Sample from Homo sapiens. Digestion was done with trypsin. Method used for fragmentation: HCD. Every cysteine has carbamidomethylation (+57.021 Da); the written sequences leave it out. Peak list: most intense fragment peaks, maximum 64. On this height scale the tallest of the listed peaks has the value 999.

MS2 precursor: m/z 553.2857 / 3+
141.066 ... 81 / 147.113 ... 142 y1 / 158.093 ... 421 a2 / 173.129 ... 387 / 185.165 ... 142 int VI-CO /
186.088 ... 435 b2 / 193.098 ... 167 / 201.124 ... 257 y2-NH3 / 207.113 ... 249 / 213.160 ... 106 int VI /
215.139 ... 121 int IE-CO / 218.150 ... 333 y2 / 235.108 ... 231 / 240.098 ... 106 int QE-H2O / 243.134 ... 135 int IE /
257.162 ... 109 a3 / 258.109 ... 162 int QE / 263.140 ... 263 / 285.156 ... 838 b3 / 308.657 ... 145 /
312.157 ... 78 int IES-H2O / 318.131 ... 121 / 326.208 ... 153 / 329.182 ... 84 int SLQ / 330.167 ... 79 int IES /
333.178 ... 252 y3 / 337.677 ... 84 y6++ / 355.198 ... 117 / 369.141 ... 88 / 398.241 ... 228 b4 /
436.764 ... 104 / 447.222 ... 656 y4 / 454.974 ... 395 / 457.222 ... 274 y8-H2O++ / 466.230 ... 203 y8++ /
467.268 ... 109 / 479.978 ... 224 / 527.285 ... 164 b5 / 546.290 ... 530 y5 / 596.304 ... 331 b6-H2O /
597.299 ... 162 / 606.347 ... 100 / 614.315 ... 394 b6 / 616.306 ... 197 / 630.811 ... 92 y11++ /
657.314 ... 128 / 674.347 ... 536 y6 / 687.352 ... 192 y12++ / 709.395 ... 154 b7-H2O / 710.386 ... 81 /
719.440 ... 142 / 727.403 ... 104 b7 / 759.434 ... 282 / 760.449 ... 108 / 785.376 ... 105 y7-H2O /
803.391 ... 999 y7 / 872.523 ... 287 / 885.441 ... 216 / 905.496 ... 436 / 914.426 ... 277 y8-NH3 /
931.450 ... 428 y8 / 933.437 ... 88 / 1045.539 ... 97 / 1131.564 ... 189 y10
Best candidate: NAVIESLQEQVNN[+0.9840]AK (confidence 0.95)
Monoisotopic mass: 1656.8319 Da; Precursor error: +2.0 ppm; From protein: Probable G-protein coupled receptor 156 (GPR156, Q8NFN8); Order not shown by the fragments: N1-A2